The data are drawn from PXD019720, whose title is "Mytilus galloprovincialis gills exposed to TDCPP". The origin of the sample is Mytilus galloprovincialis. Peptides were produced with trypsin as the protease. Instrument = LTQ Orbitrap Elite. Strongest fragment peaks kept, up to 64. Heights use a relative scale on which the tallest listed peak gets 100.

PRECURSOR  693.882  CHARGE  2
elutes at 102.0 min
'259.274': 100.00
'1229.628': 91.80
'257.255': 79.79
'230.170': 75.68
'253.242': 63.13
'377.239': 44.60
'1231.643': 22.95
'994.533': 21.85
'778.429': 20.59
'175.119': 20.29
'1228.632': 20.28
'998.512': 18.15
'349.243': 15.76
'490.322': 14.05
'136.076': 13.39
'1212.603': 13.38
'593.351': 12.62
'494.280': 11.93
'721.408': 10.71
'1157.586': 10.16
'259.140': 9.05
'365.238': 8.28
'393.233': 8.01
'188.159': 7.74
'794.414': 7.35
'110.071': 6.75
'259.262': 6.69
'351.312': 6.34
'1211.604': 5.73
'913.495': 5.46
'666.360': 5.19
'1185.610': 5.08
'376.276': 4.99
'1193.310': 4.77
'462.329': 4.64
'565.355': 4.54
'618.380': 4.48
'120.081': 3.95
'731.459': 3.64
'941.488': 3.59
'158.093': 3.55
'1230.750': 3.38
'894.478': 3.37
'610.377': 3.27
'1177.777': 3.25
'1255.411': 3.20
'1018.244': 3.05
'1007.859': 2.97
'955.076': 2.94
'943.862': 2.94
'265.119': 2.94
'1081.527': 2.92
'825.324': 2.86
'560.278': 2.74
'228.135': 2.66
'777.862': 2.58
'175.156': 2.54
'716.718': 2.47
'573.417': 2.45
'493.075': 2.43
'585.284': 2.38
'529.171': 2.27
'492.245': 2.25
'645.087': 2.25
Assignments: 230.170 -> cleaved tag, 994.533 -> y9, 778.429 -> b5, 175.119 -> y1, 998.512 -> b7, 136.076 -> Imm-Y, 593.351 -> b3, 494.280 -> b2, 721.408 -> b4, 259.140 -> y2-NH3, 365.238 -> a1, 393.233 -> b1, 794.414 -> y7, 913.495 -> a6, 666.360 -> y6, 565.355 -> a3, 941.488 -> b6, 158.093 -> y1-NH3
Peptide call: [TMT6plex]-YTVQGYGLTR (prob. 99%)
Calculated monoisotopic mass: 1385.7506 Da; Bonds covered: 8 of 9; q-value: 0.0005; From protein: Mitochondrial import receptor subunit TOM22 homolog (MGAL_10B005520, A0A8B6HEI8)